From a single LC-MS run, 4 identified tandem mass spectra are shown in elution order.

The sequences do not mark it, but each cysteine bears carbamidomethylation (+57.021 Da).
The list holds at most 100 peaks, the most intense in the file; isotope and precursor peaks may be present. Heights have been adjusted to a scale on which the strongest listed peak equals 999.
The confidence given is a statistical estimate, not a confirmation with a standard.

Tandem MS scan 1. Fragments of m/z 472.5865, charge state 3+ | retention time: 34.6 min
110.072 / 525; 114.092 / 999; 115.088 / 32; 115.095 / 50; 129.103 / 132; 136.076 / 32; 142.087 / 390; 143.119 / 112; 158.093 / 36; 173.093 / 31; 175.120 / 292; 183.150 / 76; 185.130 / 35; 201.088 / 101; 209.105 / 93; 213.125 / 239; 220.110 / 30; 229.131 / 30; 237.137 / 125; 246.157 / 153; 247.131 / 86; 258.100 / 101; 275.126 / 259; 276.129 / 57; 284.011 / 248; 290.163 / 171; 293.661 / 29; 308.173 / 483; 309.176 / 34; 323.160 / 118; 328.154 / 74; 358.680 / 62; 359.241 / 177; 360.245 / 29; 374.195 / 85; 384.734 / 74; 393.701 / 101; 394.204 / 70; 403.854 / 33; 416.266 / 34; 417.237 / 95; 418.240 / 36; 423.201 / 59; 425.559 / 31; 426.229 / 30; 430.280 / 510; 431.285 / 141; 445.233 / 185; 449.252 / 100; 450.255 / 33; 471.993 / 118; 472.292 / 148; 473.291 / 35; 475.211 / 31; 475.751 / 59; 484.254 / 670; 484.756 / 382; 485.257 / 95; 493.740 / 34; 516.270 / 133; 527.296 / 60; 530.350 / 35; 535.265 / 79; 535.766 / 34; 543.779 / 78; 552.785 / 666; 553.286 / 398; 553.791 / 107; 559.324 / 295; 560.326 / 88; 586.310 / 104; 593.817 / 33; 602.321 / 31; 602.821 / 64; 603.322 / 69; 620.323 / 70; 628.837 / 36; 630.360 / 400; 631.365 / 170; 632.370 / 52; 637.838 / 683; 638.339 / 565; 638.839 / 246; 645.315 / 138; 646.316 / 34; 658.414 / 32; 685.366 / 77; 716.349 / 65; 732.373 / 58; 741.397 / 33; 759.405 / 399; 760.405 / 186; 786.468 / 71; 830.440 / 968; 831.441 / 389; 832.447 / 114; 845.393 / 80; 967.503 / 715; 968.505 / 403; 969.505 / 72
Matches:
#1 (ac)-VAVHHAEAEALAR 99%
Elemental formula: C61H98N20O19; Theoretical neutral mass: 1414.7317 Da; Mass error: +4.2 ppm; Protein match: Acyl-coenzyme A thioesterase MBLAC2 (MBLAC2, Q68D91); Order not fixed by the main ion series: none
Fragment matches: [(175.120, "y1"), (246.157, "y2"), (359.241, "y3"), (430.280, "y4"), (559.324, "y5"), (630.360, "y6"), (759.405, "y7"), (830.440, "y8"), (967.503, "y9"), (484.254, "y9^2"), (552.785, "y10^2"), (602.321, "y11^2"), (637.838, "y12^2"), (425.559, "y12^3"), (142.087, "b1"), (213.125, "b2"), (449.252, "b4"), (586.310, "b5"), (293.661, "b5^2"), (393.701, "b7^2"), (493.740, "b9^2"), (158.093, "y1-NH3"), (229.131, "y2-NH3"), (741.397, "y7-H2O"), (543.779, "y10-H2O^2"), (628.837, "y12-H2O^2"), (114.092, "a1"), (185.130, "a2"), (173.093, "int(AE-CO)"), (201.088, "int(AE)"), (209.105, "int(HA)"), (237.137, "int(VH)"), (247.131, "int(HH-CO)"), (275.126, "int(HH)"), (308.173, "int(AVH)"), (374.195, "int(VHH)"), (445.233, "int(AVHH)"), (475.211, "int(HHAE)"), (110.072, "imm H"), (115.095, "a1 M+1"), (276.129, "int(HH) M+1"), (309.176, "int(AVH) M+1"), (360.245, "y3 M+1"), (394.204, "b7^2 M+1"), (431.285, "y4 M+1"), (450.255, "b4 M+1"), (484.756, "y9^2 M+1"), (485.257, "y9^2 M+2"), (553.286, "y10^2 M+1"), (553.791, "y10^2 M+2"), (560.326, "y5 M+1"), (631.365, "y6 M+1"), (632.370, "y6 M+2"), (638.339, "y12^2 M+1"), (638.839, "y12^2 M+2"), (760.405, "y7 M+1"), (831.441, "y8 M+1"), (832.447, "y8 M+2"), (968.505, "y9 M+1"), (969.505, "y9 M+2")]

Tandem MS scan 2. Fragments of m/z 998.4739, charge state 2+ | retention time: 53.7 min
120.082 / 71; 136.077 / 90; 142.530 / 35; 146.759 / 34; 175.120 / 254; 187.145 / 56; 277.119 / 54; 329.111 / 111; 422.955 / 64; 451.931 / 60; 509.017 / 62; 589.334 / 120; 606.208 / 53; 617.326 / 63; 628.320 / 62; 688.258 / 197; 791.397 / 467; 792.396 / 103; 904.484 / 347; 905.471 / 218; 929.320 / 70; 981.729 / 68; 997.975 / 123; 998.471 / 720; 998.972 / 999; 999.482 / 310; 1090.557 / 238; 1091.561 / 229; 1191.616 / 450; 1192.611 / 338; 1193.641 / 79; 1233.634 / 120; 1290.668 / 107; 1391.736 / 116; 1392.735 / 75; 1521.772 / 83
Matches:
#1 (ac)-GDNFETVTWLSDSEVVR 99%
Elemental formula: C87H130N22O32; Theoretical neutral mass: 1994.9222 Da; Mass error: +5.6 ppm; Protein match: Acyl-coenzyme A thioesterase MBLAC2 (MBLAC2, Q68D91); Order not fixed by the main ion series: G1-N3, F4-E5, S11-D12, S13-V16
Fragment matches: [(175.120, "y1"), (589.334, "y5"), (791.397, "y7"), (904.484, "y8"), (1090.557, "y9"), (1191.616, "y10"), (1290.668, "y11"), (1391.736, "y12"), (329.111, "b3"), (688.258, "b6-H2O"), (998.471, "precursor^2"), (277.119, "int(FE)"), (120.082, "imm F"), (792.396, "y7 M+1"), (998.972, "precursor^2 M+1"), (999.482, "precursor^2 M+2"), (1091.561, "y9 M+1"), (1192.611, "y10 M+1"), (1392.735, "y12 M+1")]

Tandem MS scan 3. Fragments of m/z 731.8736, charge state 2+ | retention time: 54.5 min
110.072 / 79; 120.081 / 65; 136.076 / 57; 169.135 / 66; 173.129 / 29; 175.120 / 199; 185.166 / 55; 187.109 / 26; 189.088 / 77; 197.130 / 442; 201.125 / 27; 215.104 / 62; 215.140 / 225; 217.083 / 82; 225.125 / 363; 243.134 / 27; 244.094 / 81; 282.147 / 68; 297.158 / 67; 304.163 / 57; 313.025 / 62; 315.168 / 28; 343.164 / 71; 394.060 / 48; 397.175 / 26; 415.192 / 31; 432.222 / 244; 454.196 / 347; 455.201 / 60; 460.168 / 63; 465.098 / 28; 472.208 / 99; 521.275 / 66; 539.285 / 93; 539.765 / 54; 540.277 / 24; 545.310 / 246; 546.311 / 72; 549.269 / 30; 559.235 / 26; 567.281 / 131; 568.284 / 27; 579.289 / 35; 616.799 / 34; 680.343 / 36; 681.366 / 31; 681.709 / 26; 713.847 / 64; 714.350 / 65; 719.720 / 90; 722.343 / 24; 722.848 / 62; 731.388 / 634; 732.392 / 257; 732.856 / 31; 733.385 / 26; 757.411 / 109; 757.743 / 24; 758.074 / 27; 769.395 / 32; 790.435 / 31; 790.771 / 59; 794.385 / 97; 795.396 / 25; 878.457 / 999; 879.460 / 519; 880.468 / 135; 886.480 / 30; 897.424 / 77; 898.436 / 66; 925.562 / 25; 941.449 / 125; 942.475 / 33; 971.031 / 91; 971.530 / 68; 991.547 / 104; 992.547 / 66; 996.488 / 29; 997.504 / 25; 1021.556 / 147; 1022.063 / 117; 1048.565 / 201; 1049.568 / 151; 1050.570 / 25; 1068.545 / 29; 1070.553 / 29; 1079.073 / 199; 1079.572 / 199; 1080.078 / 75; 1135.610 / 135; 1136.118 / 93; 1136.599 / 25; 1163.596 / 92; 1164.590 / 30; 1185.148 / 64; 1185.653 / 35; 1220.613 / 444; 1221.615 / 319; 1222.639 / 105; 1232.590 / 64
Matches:
#1 (ac)-SLGDGIFWIQER 99%
Elemental formula: C67H99N17O20; Theoretical neutral mass: 1461.7252 Da; Mass error: +5.1 ppm; Protein match: Acyl-coenzyme A thioesterase MBLAC2 (MBLAC2, Q68D91); Order not fixed by the main ion series: S1-L2, F7-W8
Fragment matches: [(175.120, "y1"), (304.163, "y2"), (432.222, "y3"), (545.310, "y4"), (878.457, "y6"), (991.547, "y7"), (1048.565, "y8"), (1163.596, "y9"), (1220.613, "y10"), (243.134, "b2"), (472.208, "b5"), (415.192, "y3-NH3"), (225.125, "b2-H2O"), (282.147, "b3-H2O"), (397.175, "b4-H2O"), (454.196, "b5-H2O"), (567.281, "b6-H2O"), (714.350, "b7-H2O"), (215.140, "a2"), (343.164, "int(LGDG)"), (120.081, "imm F"), (455.201, "b5-H2O M+1"), (546.311, "y4 M+1"), (568.284, "b6-H2O M+1"), (879.460, "y6 M+1"), (880.468, "y6 M+2"), (992.547, "y7 M+1"), (1049.568, "y8 M+1"), (1050.570, "y8 M+2"), (1164.590, "y9 M+1"), (1221.615, "y10 M+1")]

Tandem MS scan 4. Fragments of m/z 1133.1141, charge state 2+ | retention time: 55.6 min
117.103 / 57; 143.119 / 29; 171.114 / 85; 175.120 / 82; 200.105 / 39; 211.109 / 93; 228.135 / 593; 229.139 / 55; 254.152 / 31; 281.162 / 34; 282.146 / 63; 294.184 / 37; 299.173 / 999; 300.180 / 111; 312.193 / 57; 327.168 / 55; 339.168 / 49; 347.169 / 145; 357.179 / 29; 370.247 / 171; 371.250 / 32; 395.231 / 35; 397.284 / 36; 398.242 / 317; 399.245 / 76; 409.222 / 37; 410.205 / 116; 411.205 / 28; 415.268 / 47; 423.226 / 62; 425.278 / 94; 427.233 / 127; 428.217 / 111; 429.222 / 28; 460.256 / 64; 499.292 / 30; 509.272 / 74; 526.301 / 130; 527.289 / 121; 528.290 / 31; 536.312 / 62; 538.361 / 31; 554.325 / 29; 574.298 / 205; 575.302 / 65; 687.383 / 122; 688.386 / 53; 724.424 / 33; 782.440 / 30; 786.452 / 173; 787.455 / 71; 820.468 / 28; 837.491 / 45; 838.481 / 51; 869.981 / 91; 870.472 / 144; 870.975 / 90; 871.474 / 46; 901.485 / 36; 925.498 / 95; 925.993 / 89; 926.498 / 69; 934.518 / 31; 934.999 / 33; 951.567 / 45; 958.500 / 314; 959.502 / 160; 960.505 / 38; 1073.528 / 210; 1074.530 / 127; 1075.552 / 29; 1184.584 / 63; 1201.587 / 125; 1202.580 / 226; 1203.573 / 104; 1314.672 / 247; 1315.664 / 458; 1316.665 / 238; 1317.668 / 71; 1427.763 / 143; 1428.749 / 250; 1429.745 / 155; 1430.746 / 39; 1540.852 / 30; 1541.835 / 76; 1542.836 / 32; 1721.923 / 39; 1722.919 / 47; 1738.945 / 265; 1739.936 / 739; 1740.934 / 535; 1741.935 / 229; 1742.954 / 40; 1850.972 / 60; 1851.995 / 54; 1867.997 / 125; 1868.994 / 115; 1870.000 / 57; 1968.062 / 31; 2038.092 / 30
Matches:
#1 VQAVQPTLILQ(deam)DGDVINLGDR 99%
Elemental formula: C98H165N27O34; Theoretical neutral mass: 2264.2012 Da; Mass error: +5.5 ppm; Protein match: Acyl-coenzyme A thioesterase MBLAC2 (MBLAC2, Q68D91); Order not fixed by the main ion series: V1-Q2, P6-T7, G19-D20
Fragment matches: [(175.120, "y1"), (347.169, "y3"), (460.256, "y4"), (574.298, "y5"), (687.383, "y6"), (786.452, "y7"), (901.485, "y8"), (958.500, "y9"), (1073.528, "y10"), (1202.580, "y11"), (1315.664, "y12"), (1428.749, "y13"), (1541.835, "y14"), (1739.936, "y16"), (870.472, "y16^2"), (1867.997, "y17"), (2038.092, "y19"), (228.135, "b2"), (299.173, "b3"), (398.242, "b4"), (526.301, "b5"), (837.491, "b8"), (1721.923, "y16-H2O"), (1722.919, "y16-NH3"), (1850.972, "y17-NH3"), (925.498, "y17-H2O^2"), (211.109, "b2-NH3"), (281.162, "b3-H2O"), (282.146, "b3-NH3"), (509.272, "b5-NH3"), (820.468, "b8-NH3"), (370.247, "a4"), (143.119, "int(AV-CO)"), (171.114, "int(AV)"), (200.105, "int(QA)"), (294.184, "int(PTL-H2O)"), (312.193, "int(PTL)"), (327.168, "int(QPT)"), (425.278, "int(PTLI)"), (427.233, "int(QAVQ)"), (538.361, "int(PTLIL)"), (229.139, "b2 M+1"), (371.250, "a4 M+1"), (399.245, "b4 M+1"), (575.302, "y5 M+1"), (688.386, "y6 M+1"), (787.455, "y7 M+1"), (870.975, "y16^2 M+1"), (871.474, "y16^2 M+2"), (925.993, "y17-H2O^2 M+1"), (926.498, "y17-H2O^2 M+2"), (959.502, "y9 M+1"), (960.505, "y9 M+2"), (1074.530, "y10 M+1"), (1316.665, "y12 M+1"), (1317.668, "y12 M+2"), (1429.745, "y13 M+1"), (1430.746, "y13 M+2"), (1542.836, "y14 M+1"), (1740.934, "y16 M+1"), (1741.935, "y16 M+2"), (1868.994, "y17 M+1"), (1870.000, "y17 M+2")]

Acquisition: The sample was obtained from Homo sapiens. Enzyme used for proteolysis: trypsin. Fragmentation was carried out by HCD.